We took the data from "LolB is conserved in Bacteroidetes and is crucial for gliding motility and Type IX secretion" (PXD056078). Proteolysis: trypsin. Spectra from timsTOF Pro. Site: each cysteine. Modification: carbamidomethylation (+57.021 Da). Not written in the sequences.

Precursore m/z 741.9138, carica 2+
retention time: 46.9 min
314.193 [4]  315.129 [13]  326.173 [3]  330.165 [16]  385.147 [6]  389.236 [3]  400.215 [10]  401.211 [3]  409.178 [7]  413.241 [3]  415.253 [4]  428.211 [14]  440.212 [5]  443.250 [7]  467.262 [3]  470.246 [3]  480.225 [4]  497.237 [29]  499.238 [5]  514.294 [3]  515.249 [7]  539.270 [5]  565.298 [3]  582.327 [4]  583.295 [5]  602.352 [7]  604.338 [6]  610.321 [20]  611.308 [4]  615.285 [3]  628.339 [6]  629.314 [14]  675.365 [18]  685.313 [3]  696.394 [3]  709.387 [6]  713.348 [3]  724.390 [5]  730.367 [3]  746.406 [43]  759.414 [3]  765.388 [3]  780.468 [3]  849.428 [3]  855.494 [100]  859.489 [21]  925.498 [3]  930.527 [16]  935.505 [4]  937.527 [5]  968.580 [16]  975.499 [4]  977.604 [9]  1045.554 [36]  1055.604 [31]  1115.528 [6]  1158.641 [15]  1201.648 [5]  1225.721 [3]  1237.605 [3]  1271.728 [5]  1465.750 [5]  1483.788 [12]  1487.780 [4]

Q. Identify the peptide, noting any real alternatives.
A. {"DAAGLSLPGVNVLEK": "99%"}

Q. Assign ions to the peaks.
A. 315.129 (b4), 389.236 (y3), 428.211 (b5), 467.262 (int(PGVNV)), 497.237 (b6-H2O), 515.249 (b6), 602.352 (y5), 610.321 (b7-H2O), 628.339 (b7), 855.494 (y8), 968.580 (y9), 1055.604 (y10), 1225.721 (y12)

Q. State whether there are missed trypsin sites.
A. None present.

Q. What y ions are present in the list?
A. y3, y5, y8, y9, y10 and y12.

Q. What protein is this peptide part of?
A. TonB-linked outer membrane protein, SusC/RagA family (SAMN05444388_103166, A0A1M5KPX7), residues 42 to 56 (not unique: other genes encoding it, 1).